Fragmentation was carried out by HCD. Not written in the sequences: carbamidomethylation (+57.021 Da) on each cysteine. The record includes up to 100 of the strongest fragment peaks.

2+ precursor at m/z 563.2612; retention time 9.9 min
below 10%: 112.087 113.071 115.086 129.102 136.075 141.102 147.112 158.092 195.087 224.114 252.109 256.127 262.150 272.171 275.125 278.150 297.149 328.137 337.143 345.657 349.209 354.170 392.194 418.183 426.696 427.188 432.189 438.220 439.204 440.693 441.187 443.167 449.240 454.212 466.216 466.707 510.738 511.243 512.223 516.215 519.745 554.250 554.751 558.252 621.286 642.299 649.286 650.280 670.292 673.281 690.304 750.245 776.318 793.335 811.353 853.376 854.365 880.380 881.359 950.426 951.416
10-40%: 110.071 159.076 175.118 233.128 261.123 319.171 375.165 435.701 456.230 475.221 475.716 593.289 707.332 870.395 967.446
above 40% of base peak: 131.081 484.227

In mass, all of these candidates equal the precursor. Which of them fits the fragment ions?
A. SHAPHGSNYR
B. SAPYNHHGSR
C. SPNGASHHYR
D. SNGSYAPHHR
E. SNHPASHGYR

B, SAPYNHHGSR.

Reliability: very high, 99%
Peak identities: y8^2 (484.227) | a2 (131.081) | y4 (456.230) | y6 (707.332) | y8 (967.446) | int PY-28 (233.128) | y5 (593.289) | y8-17^2 (475.716) | y3 (319.171) | y7 (870.395) | y7^2 (435.701) | b2 (159.076) | y1 (175.118) | y8-18^2 (475.221) | int PYN (375.165) | int PY (261.123) | H immonium (110.071) | y6^2 (354.170) | p-17^2 (554.751) | y9^2 (519.745) | y7-17^2 (427.188) | Y immonium (136.075) | int PYNHH (649.286) | y8-17 (950.426) | int PYNH (512.223) | y6-17 (690.304) | b3 (256.127) | y5^2 (297.149) | y4-17 (439.204) | R-17 immonium (112.087) | y2 (262.150) | y6-17^2 (345.657) | p-18^2 (554.250) | int NH (252.109) | int HH (275.125) | int NH-28 (224.114) | b6 (670.292) | y7-18^2 (426.696) | int HG (195.087) | y1-17 (158.092) | y9-18^2 (510.738) | a6 (642.299) | y4-18 (438.220)